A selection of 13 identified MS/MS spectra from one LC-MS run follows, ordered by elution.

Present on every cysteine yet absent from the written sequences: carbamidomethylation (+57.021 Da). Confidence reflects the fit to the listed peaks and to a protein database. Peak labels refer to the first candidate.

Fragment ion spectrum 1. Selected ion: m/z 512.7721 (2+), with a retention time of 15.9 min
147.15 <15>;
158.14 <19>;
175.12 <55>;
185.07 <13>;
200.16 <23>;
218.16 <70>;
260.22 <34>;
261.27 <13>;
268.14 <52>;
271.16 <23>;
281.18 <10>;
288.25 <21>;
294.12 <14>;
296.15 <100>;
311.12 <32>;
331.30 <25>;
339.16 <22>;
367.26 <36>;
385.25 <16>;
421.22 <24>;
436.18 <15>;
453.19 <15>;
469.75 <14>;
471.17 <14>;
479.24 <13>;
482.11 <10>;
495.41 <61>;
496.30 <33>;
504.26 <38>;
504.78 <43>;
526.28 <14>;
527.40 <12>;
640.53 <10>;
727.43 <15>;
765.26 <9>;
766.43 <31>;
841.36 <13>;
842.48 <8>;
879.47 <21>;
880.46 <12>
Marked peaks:
147.15  y1
260.22  y2
526.28  y4
185.07  b2
765.26  b7
281.18  b3-H2O
482.11  b5-NH3
271.16  a3
504.26  precursor-H2O++
Assignment: SPNSIHEIK
Reliability: 99%
Order taken from the database: S1-P2, N3-I5, H6-E7

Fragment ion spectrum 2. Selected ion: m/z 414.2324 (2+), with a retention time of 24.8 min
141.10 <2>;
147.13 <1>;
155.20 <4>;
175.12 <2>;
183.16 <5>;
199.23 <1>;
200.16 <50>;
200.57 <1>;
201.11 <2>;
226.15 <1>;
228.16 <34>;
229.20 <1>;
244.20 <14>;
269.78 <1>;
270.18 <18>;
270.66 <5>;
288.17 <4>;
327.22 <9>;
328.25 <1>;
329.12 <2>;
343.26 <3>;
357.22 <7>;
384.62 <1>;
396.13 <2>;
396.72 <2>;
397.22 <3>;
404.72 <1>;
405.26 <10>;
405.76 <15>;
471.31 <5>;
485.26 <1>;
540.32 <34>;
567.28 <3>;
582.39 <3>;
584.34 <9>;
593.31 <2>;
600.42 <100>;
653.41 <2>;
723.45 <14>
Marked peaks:
244.20  y2
471.31  y4
357.22  b3
584.34  b5
582.39  y5-NH3
567.28  b5-NH3
329.12  a3
653.41  a6
405.26  precursor-H2O++
Assignment: EVQLNPK
Reliability: 85%
Competing matches: other 15%
Order taken from the database: E1-Q3, L4-N5, P6-K7

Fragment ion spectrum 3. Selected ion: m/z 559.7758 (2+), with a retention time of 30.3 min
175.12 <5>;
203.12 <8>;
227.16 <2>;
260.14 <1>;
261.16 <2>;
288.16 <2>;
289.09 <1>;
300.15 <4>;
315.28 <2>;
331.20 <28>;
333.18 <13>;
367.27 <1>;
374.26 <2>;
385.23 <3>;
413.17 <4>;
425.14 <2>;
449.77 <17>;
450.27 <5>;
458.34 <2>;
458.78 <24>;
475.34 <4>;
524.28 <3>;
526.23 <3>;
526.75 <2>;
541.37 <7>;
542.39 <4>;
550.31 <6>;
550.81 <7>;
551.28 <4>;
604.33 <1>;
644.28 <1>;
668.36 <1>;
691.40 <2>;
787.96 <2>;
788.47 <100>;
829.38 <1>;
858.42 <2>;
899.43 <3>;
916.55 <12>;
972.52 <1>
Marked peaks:
261.16  y2
374.26  y3
475.34  y4
691.40  y6
788.47  y7
916.55  y8
458.78  y8++
524.28  y9++
203.12  b2
331.20  b3
644.28  b6
858.42  b8
972.52  b9
899.43  y8-NH3
449.77  y8-H2O++
175.12  a2
550.81  precursor-H2O++
Assignment: AMQPSETLNK
Reliability: 99%
Order taken from the database: S5-E6

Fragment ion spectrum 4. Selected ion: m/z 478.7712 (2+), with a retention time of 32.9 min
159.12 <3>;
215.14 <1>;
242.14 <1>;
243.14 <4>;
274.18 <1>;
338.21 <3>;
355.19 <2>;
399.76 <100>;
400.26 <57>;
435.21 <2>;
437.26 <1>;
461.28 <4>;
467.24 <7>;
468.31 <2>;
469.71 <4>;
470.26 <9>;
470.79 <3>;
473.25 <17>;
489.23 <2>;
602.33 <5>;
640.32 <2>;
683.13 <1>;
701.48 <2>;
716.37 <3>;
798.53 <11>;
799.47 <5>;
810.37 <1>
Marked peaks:
602.33  y6
798.53  y8
399.76  y8++
159.12  b2
355.19  b4
338.21  b4-NH3
469.71  precursor-H2O++
799.47  y8 M+1
Assignment: SAPVIEGGVK
Reliability: 99%
Order taken from the database: S1-A2, P3-V4, I5-K10

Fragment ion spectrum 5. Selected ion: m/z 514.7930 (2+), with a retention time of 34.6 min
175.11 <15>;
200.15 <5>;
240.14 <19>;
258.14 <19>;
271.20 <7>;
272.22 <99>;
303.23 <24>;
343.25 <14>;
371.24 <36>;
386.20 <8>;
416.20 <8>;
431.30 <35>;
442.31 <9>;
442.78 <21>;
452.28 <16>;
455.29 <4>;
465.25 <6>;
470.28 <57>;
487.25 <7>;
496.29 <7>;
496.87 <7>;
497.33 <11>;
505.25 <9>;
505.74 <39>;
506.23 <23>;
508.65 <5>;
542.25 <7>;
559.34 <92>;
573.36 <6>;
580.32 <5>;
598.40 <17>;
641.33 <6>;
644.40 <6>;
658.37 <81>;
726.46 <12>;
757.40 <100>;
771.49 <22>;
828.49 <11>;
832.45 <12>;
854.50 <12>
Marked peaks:
175.11  y1
303.23  y2
431.30  y3
559.34  y4
658.37  y5
771.49  y6
386.20  y6++
442.78  y7++
258.14  b3
371.24  b4
470.28  b5
598.40  b6
726.46  b7
854.50  b8
542.25  y4-NH3
641.33  y5-NH3
240.14  b3-H2O
452.28  b5-H2O
580.32  b6-H2O
343.25  a4
442.31  a5
505.74  precursor-H2O++
Assignment: GSLLVQQQR
Reliability: 99%
Order taken from the database: G1-S2

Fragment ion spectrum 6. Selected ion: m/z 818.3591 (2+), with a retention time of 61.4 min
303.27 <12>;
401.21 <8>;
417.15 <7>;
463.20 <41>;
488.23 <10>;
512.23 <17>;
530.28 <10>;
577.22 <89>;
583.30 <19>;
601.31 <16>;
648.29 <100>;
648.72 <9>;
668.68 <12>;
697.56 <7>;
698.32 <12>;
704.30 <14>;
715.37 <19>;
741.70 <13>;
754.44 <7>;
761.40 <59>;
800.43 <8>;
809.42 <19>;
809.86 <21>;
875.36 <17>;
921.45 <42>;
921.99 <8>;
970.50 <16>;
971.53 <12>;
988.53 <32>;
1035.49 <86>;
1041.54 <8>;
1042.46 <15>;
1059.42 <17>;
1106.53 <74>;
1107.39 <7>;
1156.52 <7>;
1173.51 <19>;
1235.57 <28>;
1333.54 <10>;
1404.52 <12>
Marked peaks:
303.27  y3
463.20  y4
577.22  y5
648.29  y6
761.40  y7
921.45  y8
1035.49  y9
1106.53  y10
1235.57  y11
668.68  y12++
704.30  y13++
401.21  b4
530.28  b5
601.31  b6
715.37  b7
875.36  b8
988.53  b9
1059.42  b10
1173.51  b11
1333.54  b12
1404.52  b13
512.23  b5-H2O
583.30  b6-H2O
698.32  b7-NH3
970.50  b9-H2O
1041.54  b10-H2O
1042.46  b10-NH3
1156.52  b11-NH3
809.42  precursor-H2O++
971.53  b9-H2O M+1
1107.39  y10 M+1
Assignment: LDATEANCIANCAGR
Reliability: 99%
Order taken from the database: L1-D2, G14-R15

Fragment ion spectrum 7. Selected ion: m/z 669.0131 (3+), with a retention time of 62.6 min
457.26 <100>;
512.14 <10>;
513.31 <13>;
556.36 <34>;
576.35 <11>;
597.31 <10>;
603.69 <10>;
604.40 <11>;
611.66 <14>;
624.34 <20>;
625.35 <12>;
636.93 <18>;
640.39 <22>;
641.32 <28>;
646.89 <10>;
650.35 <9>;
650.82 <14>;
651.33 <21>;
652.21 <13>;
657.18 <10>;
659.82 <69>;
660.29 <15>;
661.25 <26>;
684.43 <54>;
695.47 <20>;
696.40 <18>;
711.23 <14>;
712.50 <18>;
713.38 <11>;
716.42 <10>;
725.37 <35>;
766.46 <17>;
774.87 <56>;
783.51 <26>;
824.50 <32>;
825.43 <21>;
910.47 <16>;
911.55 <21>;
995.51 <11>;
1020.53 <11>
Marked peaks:
457.26  y4
556.36  y5
684.43  y6
783.51  y7
911.55  y8
995.51  b11
725.37  b15++
774.87  b16++
716.42  b15-H2O++
Assignment: FHVGGPQGSGAVQVQVPANR
Reliability: 90%
Order taken from the database: F1-A11, P17-R20

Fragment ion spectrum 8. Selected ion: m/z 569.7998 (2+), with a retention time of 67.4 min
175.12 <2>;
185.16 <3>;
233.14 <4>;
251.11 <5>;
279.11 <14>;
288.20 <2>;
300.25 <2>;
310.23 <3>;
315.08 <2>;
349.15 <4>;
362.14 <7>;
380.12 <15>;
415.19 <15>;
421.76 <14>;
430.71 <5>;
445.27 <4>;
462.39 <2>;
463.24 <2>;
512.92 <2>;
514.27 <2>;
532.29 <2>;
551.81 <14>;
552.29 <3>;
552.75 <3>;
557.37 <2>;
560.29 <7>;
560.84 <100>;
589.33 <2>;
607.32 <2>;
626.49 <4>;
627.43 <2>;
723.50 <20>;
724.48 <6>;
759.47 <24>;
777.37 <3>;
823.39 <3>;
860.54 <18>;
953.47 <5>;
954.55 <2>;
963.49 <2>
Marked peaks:
349.15  y3
462.39  y4
759.47  y7
860.54  y8
430.71  y8++
279.11  b2
380.12  b3
445.27  y4-NH3
557.37  y5-H2O
421.76  y8-H2O++
362.14  b3-H2O
251.11  a2
560.84  precursor-H2O++
Assignment: YDTPSLLTTK
Reliability: 99%
Order taken from the database: Y1-D2, P4-L6, T8-K10

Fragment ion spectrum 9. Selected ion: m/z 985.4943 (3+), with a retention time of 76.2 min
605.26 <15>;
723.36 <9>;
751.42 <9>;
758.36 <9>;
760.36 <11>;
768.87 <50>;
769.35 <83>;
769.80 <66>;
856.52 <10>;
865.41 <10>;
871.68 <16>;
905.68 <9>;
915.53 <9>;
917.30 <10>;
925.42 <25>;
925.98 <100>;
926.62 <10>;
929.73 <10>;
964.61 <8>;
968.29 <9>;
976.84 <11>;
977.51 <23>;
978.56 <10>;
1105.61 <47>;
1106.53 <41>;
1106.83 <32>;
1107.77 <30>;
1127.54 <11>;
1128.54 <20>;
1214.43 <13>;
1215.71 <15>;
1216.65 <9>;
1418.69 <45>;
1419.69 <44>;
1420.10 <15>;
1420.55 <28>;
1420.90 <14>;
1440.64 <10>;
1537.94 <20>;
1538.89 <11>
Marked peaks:
605.26  y5
1127.54  y10
1214.43  y11
769.35  y15++
925.42  y18++
751.42  b8
977.51  b10
1105.61  b11
1418.69  b14
758.36  b15++
905.68  b19-H2O++
723.36  a8
760.36  y15-NH3++ or y15-H2O++
978.56  b10 M+1
1106.53  b11 M+1
1419.69  b14 M+1
Assignment: TLHAAGEALLQPSEPPGASPTPQVAETER
Reliability: 90%
Order taken from the database: T1-A8, P12-E14, P16-A18, P20-V24, A25-R29

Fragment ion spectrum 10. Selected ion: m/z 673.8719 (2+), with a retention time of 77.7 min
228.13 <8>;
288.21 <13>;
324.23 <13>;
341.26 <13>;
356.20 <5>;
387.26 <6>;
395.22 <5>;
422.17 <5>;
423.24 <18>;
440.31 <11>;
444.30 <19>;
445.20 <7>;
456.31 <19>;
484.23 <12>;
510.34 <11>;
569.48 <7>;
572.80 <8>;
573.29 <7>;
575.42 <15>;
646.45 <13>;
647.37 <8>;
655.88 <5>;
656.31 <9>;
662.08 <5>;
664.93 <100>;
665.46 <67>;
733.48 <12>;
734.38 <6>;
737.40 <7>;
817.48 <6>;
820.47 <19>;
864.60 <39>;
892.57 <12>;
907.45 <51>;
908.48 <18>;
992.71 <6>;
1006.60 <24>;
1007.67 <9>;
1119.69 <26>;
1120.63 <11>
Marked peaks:
288.21  y2
387.26  y3
444.30  y4
575.42  y5
646.45  y6
733.48  y7
820.47  y8
907.45  y9
1006.60  y10
1119.69  y11
228.13  b2
341.26  b3
440.31  b4
324.23  b3-NH3
422.17  b4-H2O
423.24  b4-NH3
510.34  b5-NH3
664.93  precursor-H2O++
445.20  y4 M+1
734.38  y7 M+1
908.48  y9 M+1
1007.67  y10 M+1
1120.63  y11 M+1
Assignment: QVIVSSSAMGVLR
Reliability: 99%
Order taken from the database: Q1-V2, L12-R13

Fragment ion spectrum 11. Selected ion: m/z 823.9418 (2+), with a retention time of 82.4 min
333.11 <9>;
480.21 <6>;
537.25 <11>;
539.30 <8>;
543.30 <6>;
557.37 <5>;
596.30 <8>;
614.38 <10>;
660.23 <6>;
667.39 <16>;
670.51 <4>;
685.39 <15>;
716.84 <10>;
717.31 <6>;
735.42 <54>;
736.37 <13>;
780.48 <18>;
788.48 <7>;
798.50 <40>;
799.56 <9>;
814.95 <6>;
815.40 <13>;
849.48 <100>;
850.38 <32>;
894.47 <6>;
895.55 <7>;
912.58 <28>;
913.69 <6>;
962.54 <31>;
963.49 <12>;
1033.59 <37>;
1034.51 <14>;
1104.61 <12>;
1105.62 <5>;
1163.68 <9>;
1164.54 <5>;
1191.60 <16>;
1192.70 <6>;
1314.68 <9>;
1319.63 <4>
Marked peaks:
333.11  y3
480.21  y4
537.25  y5
735.42  y7
849.48  y8
962.54  y9
1033.59  y10
1104.61  y11
1191.60  y12
1319.63  y13
660.23  y13++
716.84  y14++
543.30  b5
614.38  b6
685.39  b7
798.50  b8
912.58  b9
1314.68  b13
717.31  y7-H2O
667.39  b7-H2O
780.48  b8-H2O
894.47  b9-H2O
895.55  b9-NH3
814.95  precursor-H2O++
736.37  y7 M+1
799.56  b8 M+1
850.38  y8 M+1
913.69  b9 M+1
963.49  y9 M+1
1034.51  y10 M+1
1105.62  y11 M+1
1192.70  y12 M+1
Assignment: TIIQSAAINPTGFSAR
Reliability: 99%
Order taken from the database: T1-I2, P10-T11, S14-R16

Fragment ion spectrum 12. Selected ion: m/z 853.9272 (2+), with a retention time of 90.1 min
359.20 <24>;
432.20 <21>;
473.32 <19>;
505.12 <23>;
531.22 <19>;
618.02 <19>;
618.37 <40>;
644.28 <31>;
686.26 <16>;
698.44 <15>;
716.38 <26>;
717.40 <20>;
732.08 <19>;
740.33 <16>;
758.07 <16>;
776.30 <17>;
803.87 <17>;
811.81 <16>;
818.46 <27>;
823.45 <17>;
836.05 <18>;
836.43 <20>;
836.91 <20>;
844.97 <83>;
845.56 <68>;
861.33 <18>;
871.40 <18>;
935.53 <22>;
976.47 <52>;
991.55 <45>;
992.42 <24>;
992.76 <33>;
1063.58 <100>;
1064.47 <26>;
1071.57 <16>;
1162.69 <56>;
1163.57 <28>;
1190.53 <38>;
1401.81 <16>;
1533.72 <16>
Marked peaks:
505.12  y4
618.37  y5
717.40  y6
818.46  y7
976.47  y9
1063.58  y10
1162.69  y11
644.28  b6
1401.81  b14
359.20  y3-H2O
871.40  b9-H2O
1071.57  b11-H2O
844.97  precursor-H2O++
1064.47  y10 M+1
1163.57  y11 M+1
Assignment: IGDCVVSGTTVLQAMR
Reliability: 99%
Order taken from the database: I1-V5, G8-T9, Q13-A14, M15-R16

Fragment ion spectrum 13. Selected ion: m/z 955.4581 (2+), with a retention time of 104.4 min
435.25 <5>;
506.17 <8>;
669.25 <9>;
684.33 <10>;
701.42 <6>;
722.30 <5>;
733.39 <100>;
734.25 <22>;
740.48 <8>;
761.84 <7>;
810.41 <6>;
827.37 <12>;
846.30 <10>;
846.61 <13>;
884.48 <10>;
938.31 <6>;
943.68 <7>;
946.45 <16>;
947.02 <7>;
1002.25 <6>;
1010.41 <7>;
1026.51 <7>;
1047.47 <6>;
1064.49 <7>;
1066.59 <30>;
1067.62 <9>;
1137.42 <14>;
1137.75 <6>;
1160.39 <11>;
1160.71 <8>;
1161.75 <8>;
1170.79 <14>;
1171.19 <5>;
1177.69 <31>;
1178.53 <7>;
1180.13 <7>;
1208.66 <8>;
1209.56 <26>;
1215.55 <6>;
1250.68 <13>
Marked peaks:
733.39  y6
846.61  y7
1066.59  y9
1250.68  y11
1064.49  b10
1177.69  b11
827.37  b8-NH3
884.48  b9-NH3
1047.47  b10-NH3
1160.71  b11-NH3
946.45  precursor-H2O++
734.25  y6 M+1
1067.62  y9 M+1
1178.53  b11 M+1
Assignment: NGINNFLAGYIPAENM(+15.99)R
Reliability: 90%
Order taken from the database: N1-F6, L7-A8, G9-Y10, P12-R17

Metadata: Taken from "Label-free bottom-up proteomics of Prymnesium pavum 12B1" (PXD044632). The sample was obtained from Prymnesium parvum. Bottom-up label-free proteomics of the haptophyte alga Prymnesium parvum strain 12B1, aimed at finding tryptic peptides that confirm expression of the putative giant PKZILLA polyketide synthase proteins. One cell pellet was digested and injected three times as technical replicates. Recorded for this sample: strain: 12B1; material: lyophilized cell pellet; extract: tryptic peptides (urea/SDS lysate). Proteolytic enzyme: trypsin. Spectra were recorded on Orbitrap Fusion using CID fragmentation. Fragment tolerance: 0.5 m/z.